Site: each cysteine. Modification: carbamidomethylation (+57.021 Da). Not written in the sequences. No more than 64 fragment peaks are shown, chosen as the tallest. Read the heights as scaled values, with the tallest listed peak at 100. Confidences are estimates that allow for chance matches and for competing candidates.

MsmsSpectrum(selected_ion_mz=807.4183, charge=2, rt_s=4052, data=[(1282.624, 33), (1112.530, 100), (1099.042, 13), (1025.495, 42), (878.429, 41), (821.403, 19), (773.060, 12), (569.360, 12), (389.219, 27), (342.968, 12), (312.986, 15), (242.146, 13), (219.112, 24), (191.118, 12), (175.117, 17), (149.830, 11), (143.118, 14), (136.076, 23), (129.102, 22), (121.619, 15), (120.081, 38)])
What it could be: {"FAIGISFGNSSSSIAR": "99%"}
Modified residues: none
Chemical formula: C71H112N20O23
Monoisotopic mass: 1612.8209 Da
Matched intensity: 71%
Bonds covered: 8 of 15
Organism: Aspergillus brasiliensis
Precursor neutral mass: 1612.822 Da
Residues whose order the peaks leave open: F1-A2, N9-A15
Identified fragments:
1112.53 y11
1025.50 y10
878.43 y9
120.08 immonium F
1282.62 y13
389.22 b4
219.11 b2
821.40 y8
175.12 y1
242.15 int AIG
191.12 a2

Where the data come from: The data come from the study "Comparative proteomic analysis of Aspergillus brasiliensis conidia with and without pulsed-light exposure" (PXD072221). The sample material stems from Aspergillus brasiliensis CBS 101740. Sample conditions: strain: CBS 101740; material: conidia; treatment: pulsed light; dose: 1.24 J/cm2. Proteolytic enzyme: trypsin. Spectrometer: Q Exactive HF.